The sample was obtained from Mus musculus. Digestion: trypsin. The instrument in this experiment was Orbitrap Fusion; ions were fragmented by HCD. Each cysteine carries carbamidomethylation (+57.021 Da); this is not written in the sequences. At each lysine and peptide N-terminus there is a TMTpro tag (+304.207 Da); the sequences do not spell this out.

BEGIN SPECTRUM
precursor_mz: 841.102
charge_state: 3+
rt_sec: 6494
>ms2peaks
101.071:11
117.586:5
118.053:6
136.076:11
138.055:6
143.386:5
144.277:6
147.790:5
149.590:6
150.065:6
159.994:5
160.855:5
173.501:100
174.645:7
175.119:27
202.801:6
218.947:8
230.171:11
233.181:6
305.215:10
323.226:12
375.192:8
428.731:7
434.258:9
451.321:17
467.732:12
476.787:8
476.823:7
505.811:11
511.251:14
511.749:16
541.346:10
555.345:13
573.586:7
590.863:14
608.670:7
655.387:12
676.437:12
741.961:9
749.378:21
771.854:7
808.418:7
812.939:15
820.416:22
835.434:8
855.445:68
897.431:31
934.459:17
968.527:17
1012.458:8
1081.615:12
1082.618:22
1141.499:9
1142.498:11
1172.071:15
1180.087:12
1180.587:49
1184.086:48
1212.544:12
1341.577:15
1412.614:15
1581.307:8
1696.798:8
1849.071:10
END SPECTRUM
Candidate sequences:
1. EKGSVAEAEDCYNTALR - 99%
Mods: only the fixed ones
Elemental formula: C94[13C]14H175N25[15N]4O37S
Share of listed intensity explained: 26%
Cleavages seen: 9 of 16
Observed mass: 2520.284 Da
Residues the ladder does not order: K2-S4, C11-L16
Annotated peaks:
  175.12 y1+
  897.43 y7+
  1012.46 y8+
  1141.50 y9+
  1212.54 y10+
  1341.58 y11+
  1412.61 y12+
  434.26 b1+
  505.81 b4++
  555.35 b5++
  590.86 b6++
  655.39 b7++
  812.94 b10++
  835.43 parent-NH3+++
  676.44 int(KGSV)
  136.08 imm Y
  305.22 intact tag
  1142.50 y9+ isotope